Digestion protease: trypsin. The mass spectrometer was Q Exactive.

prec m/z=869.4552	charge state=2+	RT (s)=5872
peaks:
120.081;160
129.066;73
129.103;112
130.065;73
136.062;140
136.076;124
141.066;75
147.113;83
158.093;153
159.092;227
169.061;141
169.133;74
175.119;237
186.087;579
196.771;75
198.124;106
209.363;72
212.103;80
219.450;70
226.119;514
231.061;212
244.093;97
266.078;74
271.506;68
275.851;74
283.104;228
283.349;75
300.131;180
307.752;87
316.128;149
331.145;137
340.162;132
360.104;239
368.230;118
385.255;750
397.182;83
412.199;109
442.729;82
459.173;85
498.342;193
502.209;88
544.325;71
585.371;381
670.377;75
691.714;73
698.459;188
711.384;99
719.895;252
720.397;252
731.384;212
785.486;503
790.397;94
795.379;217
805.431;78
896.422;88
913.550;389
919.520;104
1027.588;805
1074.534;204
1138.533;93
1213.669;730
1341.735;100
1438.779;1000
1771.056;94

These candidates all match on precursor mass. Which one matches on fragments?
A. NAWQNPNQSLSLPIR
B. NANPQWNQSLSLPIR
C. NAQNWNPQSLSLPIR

Candidate B. Compare the matched b and y ions: 9 for A, 15 for B and 8 for C.

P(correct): 0.99
Peak identities:
175.12 y1
385.26 y3
498.34 y4
585.37 y5
698.46 y6
785.49 y7
913.55 y8
1027.59 y9
1213.67 y10
1341.74 y11
1438.78 y12
719.90 y12 2+
186.09 b2
300.13 b3
397.18 b4
368.23 y3-NH3
711.38 y12-NH3 2+
169.06 b2-NH3
283.10 b3-NH3
158.09 a2
198.12 internal PQ-CO
212.10 internal NP
226.12 internal PQ
340.16 internal NPQ
412.20 internal PQW
159.09 immonium W
720.40 y12 2+ M+1